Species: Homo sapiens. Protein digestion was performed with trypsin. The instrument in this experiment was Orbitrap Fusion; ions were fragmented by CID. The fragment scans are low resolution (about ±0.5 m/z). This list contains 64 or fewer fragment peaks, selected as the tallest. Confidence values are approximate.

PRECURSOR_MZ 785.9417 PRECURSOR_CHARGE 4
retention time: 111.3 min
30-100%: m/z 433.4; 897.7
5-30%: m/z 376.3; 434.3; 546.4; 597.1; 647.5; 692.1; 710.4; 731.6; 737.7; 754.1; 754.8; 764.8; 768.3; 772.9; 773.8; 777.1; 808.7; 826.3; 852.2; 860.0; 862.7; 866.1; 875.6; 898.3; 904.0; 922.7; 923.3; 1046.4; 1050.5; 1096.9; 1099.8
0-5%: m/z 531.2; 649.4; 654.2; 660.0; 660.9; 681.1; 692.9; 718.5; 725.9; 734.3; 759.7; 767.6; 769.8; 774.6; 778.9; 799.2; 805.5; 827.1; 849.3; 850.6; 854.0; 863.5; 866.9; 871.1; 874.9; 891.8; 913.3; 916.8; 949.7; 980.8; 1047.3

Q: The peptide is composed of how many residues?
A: 27 residues in total.

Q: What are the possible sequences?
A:
#1 [TMT6plex]-K[TMT6plex]PSGVGSSAMITSSGATITSGSATLGK[TMT6plex] (99%)

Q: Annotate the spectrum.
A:
| m/z | ion |
|---|---|
| 376.3 | y1 |
| 433.4 | y2 |
| 434.3 | y2 M+1 |
| 546.4 | y3 |
| 647.5 | y4 |
| 718.5 | y5 |
| 731.6 | y14-H2O^2 |
| 737.7 | b11^2 |
| 805.5 | y6 |
| 862.7 | y7 |
| 863.5 | y7 M+1 |
| 866.1 | b14-H2O^2 |
| 949.7 | y8 |
| 1046.4 | b18^2 |

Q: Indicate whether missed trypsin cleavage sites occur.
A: Missed cleavages: none.